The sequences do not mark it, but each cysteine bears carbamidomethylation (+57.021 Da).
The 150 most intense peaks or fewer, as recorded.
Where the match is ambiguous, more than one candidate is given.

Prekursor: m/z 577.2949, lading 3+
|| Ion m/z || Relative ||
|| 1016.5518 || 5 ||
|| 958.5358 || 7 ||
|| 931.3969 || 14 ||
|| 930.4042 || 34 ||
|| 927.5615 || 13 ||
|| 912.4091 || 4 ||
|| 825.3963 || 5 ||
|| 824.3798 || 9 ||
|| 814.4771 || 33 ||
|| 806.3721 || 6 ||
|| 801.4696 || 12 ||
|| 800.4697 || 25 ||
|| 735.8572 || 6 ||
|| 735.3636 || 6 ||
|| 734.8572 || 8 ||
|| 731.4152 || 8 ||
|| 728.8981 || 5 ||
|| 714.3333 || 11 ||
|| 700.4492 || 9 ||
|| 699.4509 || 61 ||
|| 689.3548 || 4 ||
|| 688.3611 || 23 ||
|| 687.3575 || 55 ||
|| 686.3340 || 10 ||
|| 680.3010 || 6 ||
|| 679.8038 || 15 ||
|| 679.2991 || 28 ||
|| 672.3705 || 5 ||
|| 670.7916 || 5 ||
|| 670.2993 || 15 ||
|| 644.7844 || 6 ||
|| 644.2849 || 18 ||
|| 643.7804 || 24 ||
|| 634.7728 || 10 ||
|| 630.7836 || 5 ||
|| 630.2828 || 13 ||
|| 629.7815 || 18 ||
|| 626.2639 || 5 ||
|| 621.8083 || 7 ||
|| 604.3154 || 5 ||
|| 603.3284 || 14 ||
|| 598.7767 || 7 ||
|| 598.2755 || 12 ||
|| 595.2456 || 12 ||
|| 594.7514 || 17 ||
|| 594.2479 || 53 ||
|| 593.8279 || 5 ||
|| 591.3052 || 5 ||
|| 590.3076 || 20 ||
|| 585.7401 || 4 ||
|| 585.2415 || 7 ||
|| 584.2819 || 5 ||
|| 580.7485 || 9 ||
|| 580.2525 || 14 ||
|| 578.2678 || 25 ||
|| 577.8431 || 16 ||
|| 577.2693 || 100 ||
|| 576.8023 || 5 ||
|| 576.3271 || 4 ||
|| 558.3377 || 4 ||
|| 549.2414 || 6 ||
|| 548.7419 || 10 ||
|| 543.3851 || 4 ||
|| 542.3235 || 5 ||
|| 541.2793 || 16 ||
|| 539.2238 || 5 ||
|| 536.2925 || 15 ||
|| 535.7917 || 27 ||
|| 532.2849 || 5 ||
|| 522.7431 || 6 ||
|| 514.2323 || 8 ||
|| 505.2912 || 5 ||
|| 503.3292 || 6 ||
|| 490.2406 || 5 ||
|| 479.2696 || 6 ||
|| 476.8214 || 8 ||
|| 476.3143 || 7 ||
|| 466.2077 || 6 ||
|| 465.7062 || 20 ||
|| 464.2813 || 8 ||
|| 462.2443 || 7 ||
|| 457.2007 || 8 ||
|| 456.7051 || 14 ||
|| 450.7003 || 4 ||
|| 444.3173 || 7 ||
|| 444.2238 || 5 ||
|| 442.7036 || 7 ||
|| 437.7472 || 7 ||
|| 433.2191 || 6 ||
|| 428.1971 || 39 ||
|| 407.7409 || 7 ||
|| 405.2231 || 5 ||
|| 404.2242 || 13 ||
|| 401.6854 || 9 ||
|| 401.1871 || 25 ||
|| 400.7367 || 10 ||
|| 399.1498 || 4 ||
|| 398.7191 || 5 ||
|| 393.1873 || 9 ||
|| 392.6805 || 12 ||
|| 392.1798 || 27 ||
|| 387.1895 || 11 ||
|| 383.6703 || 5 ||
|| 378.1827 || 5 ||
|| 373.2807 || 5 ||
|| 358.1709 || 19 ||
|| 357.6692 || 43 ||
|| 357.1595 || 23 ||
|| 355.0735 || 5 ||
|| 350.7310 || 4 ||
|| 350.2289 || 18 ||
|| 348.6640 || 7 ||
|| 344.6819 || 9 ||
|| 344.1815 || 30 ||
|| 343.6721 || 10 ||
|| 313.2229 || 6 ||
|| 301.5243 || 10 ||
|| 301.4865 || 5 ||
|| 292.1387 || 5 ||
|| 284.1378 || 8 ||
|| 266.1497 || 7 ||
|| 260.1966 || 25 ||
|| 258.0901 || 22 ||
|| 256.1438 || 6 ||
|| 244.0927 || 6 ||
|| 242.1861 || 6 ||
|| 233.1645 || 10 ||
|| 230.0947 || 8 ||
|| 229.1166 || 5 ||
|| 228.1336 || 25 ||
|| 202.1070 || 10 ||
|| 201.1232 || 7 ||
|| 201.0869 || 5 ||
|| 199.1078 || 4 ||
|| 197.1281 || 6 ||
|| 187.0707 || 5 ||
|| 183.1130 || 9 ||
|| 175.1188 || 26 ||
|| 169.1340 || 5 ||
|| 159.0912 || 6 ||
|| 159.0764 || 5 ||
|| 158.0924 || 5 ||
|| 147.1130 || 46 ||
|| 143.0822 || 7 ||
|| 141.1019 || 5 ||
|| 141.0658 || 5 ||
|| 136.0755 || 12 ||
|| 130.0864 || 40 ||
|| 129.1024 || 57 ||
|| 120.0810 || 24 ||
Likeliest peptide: RAAYDHSEPCVAIIK - very high, 99%
PTMs: only the fixed ones; Chemical formula: C75H120N22O23S; Bond coverage: 10 of 14; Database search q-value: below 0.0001; Source protein: Bifunctional purine biosynthesis protein PurH (purH, A0ABY6IB58); Species: Streptomyces peucetius
What each peak is:
129.1024,y1-H2O
130.0864,y1-NH3
136.0755,Y immonium
147.1130,y1
242.1861,y2-H2O
260.1966,y2
348.6640,b6-H2O++
357.1595,internal-PCV
357.6692,b6++
358.1709,b6++ isotope
373.2807,y3
392.1798,b7-H2O++
392.6805,b7-H2O++ isotope
400.7367,y7++
401.1871,b7++
401.6854,b7++ isotope
428.1971,internal-PCVA
444.2238,internal-CVAI
444.3173,y4
456.7051,b8-H2O++
462.2443,b4
465.7062,b8++
466.2077,b8++ isotope
514.2323,b9++
541.2793,internal-PCVAI
543.3851,y5
585.2415,b10-H2O++
585.7401,b10-H2O++ isotope
594.2479,b10++
594.7514,b10++ isotope
634.7728,b11-H2O++
643.7804,b11++
644.2849,b11++ isotope
644.7844,b11++ 2nd isotope
670.2993,b12-H2O++
670.7916,b12-NH3++
679.2991,b12++
679.8038,b12++ isotope
680.3010,b12++ 2nd isotope
686.3340,a6
714.3333,b6
800.4697,y7
801.4696,y7 isotope
930.4042,b8
1016.5518,y9
Another precursor seems to contribute: AGVIDPVKVTR [z=2] - y1 175.1188, b3 228.1336, y4 503.3292, y6 699.4509, y7 814.4771, y8 927.5615

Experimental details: Source organism: Streptomyces peucetius subsp. caesius. The industrial Streptomyces peucetius strain G001 was engineered with aclarubicin and rhodomycin pathway genes and a dnrS deletion to produce N,N-dimethylated anthracyclines. Label-free quantitative proteomics of the engineered strain MAG304, grown in E1 medium and harvested after 2, 3 or 4 days, was used to check whether the P450 DoxA is abundant enough. The protease used was trypsin. Which instrument and fragmentation? Q Exactive HF and HCD.